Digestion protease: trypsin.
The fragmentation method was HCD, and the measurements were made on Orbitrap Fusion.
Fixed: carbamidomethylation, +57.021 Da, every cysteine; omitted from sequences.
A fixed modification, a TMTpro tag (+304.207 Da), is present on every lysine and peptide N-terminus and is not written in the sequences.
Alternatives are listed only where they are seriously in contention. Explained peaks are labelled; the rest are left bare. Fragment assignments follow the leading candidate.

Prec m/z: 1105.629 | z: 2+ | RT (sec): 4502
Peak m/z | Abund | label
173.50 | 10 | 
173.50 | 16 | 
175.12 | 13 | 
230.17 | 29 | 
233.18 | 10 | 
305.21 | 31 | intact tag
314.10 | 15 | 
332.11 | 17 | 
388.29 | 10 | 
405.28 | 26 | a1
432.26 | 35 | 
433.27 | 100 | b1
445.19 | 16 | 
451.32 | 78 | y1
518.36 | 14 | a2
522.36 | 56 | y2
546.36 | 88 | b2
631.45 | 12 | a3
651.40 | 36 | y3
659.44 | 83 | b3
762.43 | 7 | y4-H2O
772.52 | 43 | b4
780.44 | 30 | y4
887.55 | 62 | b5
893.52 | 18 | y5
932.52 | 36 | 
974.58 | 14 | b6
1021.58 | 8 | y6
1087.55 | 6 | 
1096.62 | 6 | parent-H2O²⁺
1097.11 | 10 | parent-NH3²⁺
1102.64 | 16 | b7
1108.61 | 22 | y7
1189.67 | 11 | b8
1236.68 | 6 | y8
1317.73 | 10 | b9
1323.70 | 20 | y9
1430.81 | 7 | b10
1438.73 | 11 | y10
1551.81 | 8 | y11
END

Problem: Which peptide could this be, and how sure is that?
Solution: QLLLDSQSQLEEAK (very high)

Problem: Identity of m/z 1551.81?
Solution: At m/z 1551.81 the ion is y11, which denotes the last 11 residues (LDSQSQLEEAK), charge 1+.

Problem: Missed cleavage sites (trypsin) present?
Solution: None.

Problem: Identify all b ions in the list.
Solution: b1, b2, b3, b4, b5, b6, b7, b8, b9 and b10.